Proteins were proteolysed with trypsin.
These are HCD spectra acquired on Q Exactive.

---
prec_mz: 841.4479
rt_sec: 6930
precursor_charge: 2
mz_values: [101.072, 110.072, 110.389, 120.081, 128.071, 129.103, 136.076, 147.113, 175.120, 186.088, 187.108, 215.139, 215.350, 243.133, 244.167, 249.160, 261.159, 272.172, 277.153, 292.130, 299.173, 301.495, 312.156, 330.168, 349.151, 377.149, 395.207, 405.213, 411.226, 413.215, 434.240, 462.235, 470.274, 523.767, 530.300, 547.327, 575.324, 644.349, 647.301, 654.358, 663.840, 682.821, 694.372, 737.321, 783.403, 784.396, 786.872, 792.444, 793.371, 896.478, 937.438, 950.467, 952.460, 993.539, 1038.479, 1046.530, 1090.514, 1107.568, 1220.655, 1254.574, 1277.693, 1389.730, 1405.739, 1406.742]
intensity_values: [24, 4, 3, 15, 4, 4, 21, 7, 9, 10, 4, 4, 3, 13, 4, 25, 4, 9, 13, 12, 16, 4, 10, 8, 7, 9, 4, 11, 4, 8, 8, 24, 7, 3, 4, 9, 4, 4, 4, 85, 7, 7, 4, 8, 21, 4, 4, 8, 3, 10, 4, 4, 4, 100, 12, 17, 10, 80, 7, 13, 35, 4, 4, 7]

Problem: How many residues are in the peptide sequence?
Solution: 15 residues.

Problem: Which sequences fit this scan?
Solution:
- LYQGINPLEPSPTPR | almost certain, 99%

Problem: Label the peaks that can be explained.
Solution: 101.072 immonium Q, 136.076 immonium Y, 175.120 y(1), 186.088 int QG, 215.139 int LE-CO, 243.133 int LE, 249.160 a(2), 272.172 y(2), 277.153 b(2), 292.130 int YQ, 299.173 int QGI, 349.151 int YQG, 405.213 b(3), 413.215 int QGIN, 434.240 a(4), 462.235 b(4), 470.274 y(4), 547.327 a(5), 575.324 b(5), 654.358 y(6), 694.372 y(13)-H2O²⁺, 783.403 y(7), 896.478 y(8), 993.539 y(9), 1107.568 y(10), 1220.655 y(11), 1277.693 y(12), 1405.739 y(13)

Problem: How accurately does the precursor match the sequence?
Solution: theoretical_mz=841.4490; error=-1.4 ppm.

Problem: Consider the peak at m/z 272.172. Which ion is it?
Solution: The signal at m/z 272.172 corresponds to y(2), namely the last 2 residues (PR), charge 1+.